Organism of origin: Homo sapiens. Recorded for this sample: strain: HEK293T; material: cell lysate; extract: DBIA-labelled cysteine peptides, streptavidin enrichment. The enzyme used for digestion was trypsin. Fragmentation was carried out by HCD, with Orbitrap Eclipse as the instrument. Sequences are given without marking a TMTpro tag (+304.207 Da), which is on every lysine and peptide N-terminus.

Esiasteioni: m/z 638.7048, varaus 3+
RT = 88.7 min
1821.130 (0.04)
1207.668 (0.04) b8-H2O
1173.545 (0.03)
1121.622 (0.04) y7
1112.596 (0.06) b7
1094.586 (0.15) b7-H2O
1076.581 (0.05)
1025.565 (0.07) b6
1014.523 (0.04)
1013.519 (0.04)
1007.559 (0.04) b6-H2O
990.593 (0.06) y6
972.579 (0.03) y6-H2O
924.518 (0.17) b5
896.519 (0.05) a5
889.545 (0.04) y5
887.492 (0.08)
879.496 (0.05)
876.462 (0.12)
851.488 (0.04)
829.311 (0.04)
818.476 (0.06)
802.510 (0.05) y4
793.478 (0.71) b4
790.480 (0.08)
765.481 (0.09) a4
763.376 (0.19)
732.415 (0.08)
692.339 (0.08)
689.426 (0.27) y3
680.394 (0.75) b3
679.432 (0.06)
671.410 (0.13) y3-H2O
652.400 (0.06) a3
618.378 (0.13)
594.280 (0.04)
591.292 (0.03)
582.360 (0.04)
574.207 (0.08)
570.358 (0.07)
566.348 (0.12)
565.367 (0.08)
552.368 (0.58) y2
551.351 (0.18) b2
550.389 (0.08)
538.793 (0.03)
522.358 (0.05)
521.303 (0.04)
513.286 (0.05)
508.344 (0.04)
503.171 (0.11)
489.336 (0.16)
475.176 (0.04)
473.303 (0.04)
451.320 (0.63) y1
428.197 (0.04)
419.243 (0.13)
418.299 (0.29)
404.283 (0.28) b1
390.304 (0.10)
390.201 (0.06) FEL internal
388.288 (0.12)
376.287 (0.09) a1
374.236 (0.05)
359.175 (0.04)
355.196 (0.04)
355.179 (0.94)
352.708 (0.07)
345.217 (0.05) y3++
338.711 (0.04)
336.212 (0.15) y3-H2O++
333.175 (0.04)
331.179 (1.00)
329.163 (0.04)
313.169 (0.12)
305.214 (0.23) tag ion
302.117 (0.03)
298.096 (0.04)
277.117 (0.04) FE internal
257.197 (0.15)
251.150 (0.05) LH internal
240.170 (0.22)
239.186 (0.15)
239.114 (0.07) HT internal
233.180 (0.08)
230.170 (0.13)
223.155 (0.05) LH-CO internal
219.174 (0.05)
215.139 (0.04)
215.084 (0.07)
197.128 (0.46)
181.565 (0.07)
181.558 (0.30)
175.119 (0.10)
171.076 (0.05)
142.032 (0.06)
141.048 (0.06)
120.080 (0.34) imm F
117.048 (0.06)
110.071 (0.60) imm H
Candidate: VFELMTSLHTK
ID confidence: 0.99
Calculated mass: 1913.0942 Da | Intensity explained: 45% | Bonds covered: 10 of 10 | From protein: Proteasome activator complex subunit 1 (PSME1, Q06323) | Protein positions: 156-166 | Protein's organism: Homo sapiens | Measured neutral mass: 1913.093 Da | Residues whose order the peaks leave open: none